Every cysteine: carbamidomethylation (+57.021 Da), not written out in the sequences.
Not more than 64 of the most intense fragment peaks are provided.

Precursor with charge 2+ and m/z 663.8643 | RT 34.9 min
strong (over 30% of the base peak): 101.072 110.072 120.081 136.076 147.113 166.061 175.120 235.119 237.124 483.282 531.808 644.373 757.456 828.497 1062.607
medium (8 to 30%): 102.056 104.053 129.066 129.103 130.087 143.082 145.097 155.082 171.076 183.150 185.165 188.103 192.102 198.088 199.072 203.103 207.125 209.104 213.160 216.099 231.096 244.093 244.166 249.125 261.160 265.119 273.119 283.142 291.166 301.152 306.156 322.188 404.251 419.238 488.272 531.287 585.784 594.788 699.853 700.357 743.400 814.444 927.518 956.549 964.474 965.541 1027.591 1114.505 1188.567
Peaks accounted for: 110.072 imm H | 136.076 imm Y | 175.120 y1 | 237.124 a2 | 265.119 b2 | 273.119 y2-NH3 | 306.156 int PHA | 322.188 int HAI | 419.238 int PHAI | 483.282 y9²⁺ | 531.287 y5 | 531.808 y10²⁺ | 644.373 y6 | 757.456 y7 | 828.497 y8 | 1062.607 y10
Likeliest peptide: TYPHAIIAGIDR [very high]
PTMs: none
Molecular formula: C60H95N17O17
Theoretical neutral mass: 1325.7092 Da
Precursor mass error: +3.7 ppm
Cleavages seen: 7 of 11
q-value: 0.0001

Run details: Digested with trypsin. MS2 fragmentation method: HCD.